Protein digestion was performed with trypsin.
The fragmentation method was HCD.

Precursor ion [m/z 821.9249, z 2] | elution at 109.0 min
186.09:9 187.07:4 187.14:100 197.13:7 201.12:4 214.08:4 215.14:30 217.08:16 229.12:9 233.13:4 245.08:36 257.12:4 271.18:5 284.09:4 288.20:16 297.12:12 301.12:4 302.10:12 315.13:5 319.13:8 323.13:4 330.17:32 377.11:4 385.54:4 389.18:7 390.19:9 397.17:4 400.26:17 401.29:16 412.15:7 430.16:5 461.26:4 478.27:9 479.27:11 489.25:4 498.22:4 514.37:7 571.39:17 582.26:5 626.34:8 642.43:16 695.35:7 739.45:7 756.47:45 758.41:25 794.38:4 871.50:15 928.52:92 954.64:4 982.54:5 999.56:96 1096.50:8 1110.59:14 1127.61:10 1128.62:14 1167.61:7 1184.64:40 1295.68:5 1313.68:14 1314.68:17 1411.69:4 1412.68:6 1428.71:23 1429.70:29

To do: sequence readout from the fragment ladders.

For precursor m/z 821.9249 and charge 2+: neutral mass 1641.835 Da.

y ions, from the C-terminus, starting at water plus a proton (19.018):
y2 288.20: +269.18 = a mass that would fit L/I + R
y3 401.29: +113.09 = L/I
y4 514.37: +113.08 = L/I
y5 571.39: +57.02 = G
y6 642.43: +71.04 = A
y7 756.47: +114.04 = N
y8 871.50: +115.03 = D
y9 928.52: +57.02 = G
y10 999.56: +71.04 = A
y11 1127.61: +128.05 = Q
y12 1184.64: +57.03 = G
y13 1313.68: +129.04 = E
y14 1428.71: +115.03 = D
What remains between the final y ion and the whole peptide (MH+)? 214.13 = a mass that would fit L/I + T

The b ladder begins at 1.007 (a proton) and is read from the N-terminus:
b2 215.14: +214.13 = a mass that would fit L/I + T
b3 330.17: +115.03 = D

Reading, N- to C-terminus: [214.13 Da]DEGQAGDNAGLL[269.18 Da] (unresolved stretches are given as masses). Mass does not tell L from I, so L stands for either.

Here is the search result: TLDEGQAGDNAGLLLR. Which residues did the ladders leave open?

The gap of 214.13 is TL, calculated 214.132.
The gap of 269.18 is LR, calculated 269.185.
Its calculated mass is 1641.832 Da, and the precursor gives 1641.835.

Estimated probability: 0.99
Identified fragments: y2 at 288.20; y3 at 401.29; y4 at 514.37; y5 at 571.39; y6 at 642.43; y7 at 756.47; y8 at 871.50; y9 at 928.52; y10 at 999.56; y11 at 1127.61; y12 at 1184.64; y13 at 1313.68; y14 at 1428.71; b2 at 215.14; b3 at 330.17; y2-NH3 at 271.18; y7-NH3 at 739.45; y11-NH3 at 1110.59; y12-NH3 at 1167.61; y14-NH3 at 1411.69; b2-H2O at 197.13; b5-H2O at 498.22; a2 at 187.14; int GQ at 186.09; int EG at 187.07; int LD-CO at 201.12; int DE-CO at 217.08; int LD at 229.12; int DE at 245.08; int GQA at 257.12; int DEG-H2O at 284.09; int EGQ-H2O at 297.12; int DNA at 301.12; int DEG at 302.10; int EGQ at 315.13; int DEGQ at 430.16; y11 M+1 at 1128.62; y13 M+1 at 1314.68; y14 M+1 at 1429.70